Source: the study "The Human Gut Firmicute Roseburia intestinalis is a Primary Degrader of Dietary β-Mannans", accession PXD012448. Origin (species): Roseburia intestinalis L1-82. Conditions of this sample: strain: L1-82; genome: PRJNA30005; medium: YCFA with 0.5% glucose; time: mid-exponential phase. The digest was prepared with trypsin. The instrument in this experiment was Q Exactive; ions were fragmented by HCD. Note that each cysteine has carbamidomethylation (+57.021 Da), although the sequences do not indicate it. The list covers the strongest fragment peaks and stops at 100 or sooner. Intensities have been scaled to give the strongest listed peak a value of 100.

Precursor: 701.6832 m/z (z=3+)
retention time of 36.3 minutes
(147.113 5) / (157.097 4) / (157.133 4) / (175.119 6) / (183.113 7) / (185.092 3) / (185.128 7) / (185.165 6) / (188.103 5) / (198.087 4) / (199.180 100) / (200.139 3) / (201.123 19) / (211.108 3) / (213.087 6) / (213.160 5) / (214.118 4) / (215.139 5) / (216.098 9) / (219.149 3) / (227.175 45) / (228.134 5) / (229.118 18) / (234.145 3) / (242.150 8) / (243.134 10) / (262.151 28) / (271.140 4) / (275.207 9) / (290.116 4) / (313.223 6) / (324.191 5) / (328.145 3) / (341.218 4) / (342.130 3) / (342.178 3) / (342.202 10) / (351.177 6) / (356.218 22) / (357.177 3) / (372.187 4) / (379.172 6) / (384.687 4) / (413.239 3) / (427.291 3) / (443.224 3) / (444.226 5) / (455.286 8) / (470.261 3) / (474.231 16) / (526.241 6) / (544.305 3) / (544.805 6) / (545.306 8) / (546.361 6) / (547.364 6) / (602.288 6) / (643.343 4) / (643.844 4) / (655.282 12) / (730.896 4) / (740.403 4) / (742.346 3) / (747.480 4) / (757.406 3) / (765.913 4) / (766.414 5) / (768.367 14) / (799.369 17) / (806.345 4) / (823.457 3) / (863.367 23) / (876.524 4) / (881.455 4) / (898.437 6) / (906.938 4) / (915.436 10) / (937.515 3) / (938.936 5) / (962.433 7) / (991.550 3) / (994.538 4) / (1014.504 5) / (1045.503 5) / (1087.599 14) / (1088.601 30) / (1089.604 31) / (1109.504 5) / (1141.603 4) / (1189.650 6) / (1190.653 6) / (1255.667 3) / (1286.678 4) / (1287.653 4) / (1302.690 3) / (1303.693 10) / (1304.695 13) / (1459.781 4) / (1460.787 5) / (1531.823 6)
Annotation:
  175.12 y1
  199.18 a2
  214.12 int(VGG)
  227.18 b2
  262.15 y2
  379.17 int(PSGH)
  474.23 y4
  526.24 int(PSGHF)
  602.29 y5
  655.28 int(PSGHFE)
  742.35 y7-CH4SO
  799.37 y8-CH4SO
  806.35 y7
  863.37 y8
  881.46 b8
  898.44 y9-CH4SO
  906.94 y17-CH4SO^2
  938.94 y17^2
  962.43 y9
  994.54 b9
  1045.50 y10-CH4SO
  1109.50 y10
  1141.60 b10
Candidate: ILPSGHFEIFVGGM[+15.9949]QPDSR
Chance of being right: 0.99
Modifications: oxidation on M14
Calculated mass: 2102.0255 Da
Precursor mass error: +1.1 ppm
Bonds covered: 10 of 18
Protein: Glycosyl hydrolase family 3 C-terminal domain protein (xyl3A_2, C7GE50)
Location: 678-696
Protein's organism: Roseburia intestinalis
Measured neutral mass: 2102.028 Da
Order not fixed by the main ion series: P3-E8, G13-M14, P16-D17